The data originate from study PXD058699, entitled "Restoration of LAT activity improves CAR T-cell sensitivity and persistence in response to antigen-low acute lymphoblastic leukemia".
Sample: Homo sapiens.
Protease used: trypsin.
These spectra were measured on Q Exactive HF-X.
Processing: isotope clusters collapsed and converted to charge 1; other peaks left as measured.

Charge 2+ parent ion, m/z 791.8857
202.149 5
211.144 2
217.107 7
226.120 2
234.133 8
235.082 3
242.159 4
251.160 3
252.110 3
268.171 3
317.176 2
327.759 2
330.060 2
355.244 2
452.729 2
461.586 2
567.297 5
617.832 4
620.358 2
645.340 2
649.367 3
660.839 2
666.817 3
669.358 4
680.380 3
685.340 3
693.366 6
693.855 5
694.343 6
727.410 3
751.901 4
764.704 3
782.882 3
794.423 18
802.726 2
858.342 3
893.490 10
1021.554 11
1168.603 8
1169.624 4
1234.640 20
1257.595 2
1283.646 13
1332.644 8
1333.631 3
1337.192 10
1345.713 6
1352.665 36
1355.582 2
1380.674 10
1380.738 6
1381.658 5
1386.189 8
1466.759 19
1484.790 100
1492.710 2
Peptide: K(+4.03)S(+79.97)DFQVNLNNASR(+6.02) - near certain
Mods: a SILAC label on K1, phosphorylation on S2 and a heavy SILAC label on R13
Molecular formula: C56[13C]6H98[2H]4N21O25P
Calculated mass: 1581.7546 Da
Error: +1.4 ppm
Backbone bonds with an ion: 7 of 12
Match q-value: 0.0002
Protein: Catenin delta-1 (CTNND1, O60716)
Measured neutral mass: 1581.757 Da
Order not fixed by the main ion series: K1-S2, D3-F4, N9-A11, S12-R13
Labelled peaks: 1352.665 = y12-H3PO4 | 794.423 = y7 | 1283.646 = y11 | 1021.554 = y9 | 893.490 = y8 | 567.297 = y5 | 202.149 = b2-H3PO4 | 680.380 = y6 | 782.882 = precursor-H2O++ | 268.171 = y2 | 317.176 = b3-H3PO4